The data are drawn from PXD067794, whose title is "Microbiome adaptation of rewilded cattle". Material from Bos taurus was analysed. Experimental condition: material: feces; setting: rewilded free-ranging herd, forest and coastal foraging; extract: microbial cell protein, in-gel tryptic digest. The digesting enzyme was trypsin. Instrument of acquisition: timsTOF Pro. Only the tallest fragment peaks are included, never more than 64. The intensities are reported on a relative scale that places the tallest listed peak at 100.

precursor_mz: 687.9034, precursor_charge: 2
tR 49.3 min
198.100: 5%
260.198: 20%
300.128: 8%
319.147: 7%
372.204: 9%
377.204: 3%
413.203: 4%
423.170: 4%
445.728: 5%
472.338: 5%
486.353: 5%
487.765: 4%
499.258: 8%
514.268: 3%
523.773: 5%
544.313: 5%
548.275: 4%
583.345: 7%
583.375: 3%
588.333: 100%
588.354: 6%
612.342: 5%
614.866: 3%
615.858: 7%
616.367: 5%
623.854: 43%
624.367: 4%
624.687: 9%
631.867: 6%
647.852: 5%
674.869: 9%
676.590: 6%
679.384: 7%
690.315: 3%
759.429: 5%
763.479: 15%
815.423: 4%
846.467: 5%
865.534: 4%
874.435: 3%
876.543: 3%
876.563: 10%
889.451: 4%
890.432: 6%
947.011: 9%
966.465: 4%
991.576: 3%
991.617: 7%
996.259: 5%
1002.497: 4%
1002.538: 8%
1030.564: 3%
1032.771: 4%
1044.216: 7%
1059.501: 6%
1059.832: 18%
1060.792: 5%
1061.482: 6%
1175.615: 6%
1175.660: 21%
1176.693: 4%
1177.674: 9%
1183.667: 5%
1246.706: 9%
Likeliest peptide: KAPSDLYNIILK
P(correct): 0.99
Elemental formula: C64H107N15O18
Theoretical neutral mass: 1373.7919 Da
Precursor mass error: +0.3 ppm
Backbone bonds with an ion: 9 of 11
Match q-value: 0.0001
Residues the ladder does not order: P3-S4, Y7-N8
Peaks accounted for: 260.198 = y2 +LK, 763.479 = y6, 876.563 = y7 +L, 991.576 = y8 +D, 1175.660 = y10 +PS, 588.333 = y10 2+, 1246.706 = y11 +A, 623.854 = y11 2+, 499.258 = b5, 612.342 = b6 +L, 889.451 = b8 +YN, 1002.538 = b9 +I, 614.866 = b11 2+ +IL, 583.375 = y5-NH3, 679.384 = prec-NH3 2+, 413.203 = int. PSDL, 690.315 = int. PSDLYN